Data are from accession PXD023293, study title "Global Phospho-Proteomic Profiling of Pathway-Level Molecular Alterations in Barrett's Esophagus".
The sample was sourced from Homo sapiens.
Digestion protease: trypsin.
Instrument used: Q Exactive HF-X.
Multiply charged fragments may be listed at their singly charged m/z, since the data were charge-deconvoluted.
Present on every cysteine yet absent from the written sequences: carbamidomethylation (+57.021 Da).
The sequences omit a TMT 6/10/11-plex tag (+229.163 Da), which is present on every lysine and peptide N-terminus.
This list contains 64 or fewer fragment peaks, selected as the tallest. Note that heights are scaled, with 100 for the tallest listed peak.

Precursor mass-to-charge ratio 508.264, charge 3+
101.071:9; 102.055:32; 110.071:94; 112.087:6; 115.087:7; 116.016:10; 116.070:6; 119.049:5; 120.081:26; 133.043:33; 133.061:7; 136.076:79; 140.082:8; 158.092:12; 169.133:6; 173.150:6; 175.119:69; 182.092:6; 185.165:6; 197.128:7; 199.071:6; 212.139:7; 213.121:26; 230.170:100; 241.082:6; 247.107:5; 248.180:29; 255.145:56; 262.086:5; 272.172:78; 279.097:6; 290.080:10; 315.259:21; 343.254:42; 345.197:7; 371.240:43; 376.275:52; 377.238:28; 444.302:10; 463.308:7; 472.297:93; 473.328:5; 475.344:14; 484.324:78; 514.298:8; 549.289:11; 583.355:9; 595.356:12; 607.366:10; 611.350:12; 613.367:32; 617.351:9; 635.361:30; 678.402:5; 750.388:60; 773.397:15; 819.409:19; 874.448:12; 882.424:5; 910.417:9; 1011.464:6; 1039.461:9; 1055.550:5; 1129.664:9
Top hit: IEYDCELVPR (0.99)
PTMs: only the fixed ones
Chemical formula: C64[13C]4H108N15[15N]O21S
Matched intensity: 68%
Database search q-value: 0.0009
Protein: Protein RCC2 (RCC2, Q9P258)
Position in protein: 301-310
Organism: Homo sapiens
Observed mass: 1521.770 Da
Fragment matches:
102.055 immonium E
112.087 immonium R-NH3
133.043 immonium C(cam)
136.076 immonium Y
158.092 y1-NH3
169.133 internal-VP-CO
175.119 y1
197.128 internal-VP
230.170 intact tag
255.145 y2-NH3
262.086 internal-CE-CO
272.172 y2
279.097 internal-YD
290.080 internal-CE
315.259 a1
343.254 b1
371.240 y3
444.302 a2
472.297 b2
484.324 y4
595.356 y5-H2O
607.366 a3
613.367 y5
617.351 b3-H2O
635.361 b3
750.388 b4
773.397 y6
882.424 a5
910.417 b5
1011.464 a6
1039.461 b6